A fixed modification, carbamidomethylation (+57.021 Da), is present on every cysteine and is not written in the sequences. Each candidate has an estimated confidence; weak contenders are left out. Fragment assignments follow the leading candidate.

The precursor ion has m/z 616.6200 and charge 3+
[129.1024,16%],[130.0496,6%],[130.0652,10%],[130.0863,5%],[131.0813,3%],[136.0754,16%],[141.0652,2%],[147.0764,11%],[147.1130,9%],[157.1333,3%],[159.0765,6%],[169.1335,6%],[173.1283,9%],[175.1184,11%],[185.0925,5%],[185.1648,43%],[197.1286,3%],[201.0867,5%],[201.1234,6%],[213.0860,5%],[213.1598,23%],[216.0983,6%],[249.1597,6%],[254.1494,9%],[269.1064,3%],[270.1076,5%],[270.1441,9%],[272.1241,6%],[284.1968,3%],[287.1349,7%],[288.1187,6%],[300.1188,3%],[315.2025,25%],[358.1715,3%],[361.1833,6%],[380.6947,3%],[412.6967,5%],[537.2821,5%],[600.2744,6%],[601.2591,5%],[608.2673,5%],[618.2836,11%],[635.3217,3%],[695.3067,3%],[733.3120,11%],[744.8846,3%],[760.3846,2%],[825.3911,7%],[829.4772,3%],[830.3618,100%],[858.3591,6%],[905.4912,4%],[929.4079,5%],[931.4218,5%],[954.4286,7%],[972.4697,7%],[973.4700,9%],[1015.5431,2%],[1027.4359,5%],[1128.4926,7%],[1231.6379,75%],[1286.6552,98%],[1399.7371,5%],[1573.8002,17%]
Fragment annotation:
175.1184 → y1
361.1833 → y3
618.2836 → y5
733.3120 → y6
830.3618 → y7
213.1598 → b2
284.1968 → b3
287.1349 → y2-17
600.2744 → y5-18
601.2591 → y5-17
1027.4359 → y9-18
1128.4926 → y10-18
185.1648 → a2
270.1076 → int. AES-18
288.1187 → int. AES
What it could be:
- LVAESMATNTPDQEGER: very strong
PTMs: none
Calculated monoisotopic mass: 1846.8367 Da
Matched intensity: 35%
Cleavages seen: 7 of 16
From protein: Uncharacterized protein (NEMVEDRAFT_v1g163219, A7RVM1)
Residues: 125-141

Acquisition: Biological source: Nematostella vectensis. Proteolysis: trypsin. Acquired on Q Exactive. Fragments with a clear isotope pattern were recalculated as singly charged ions.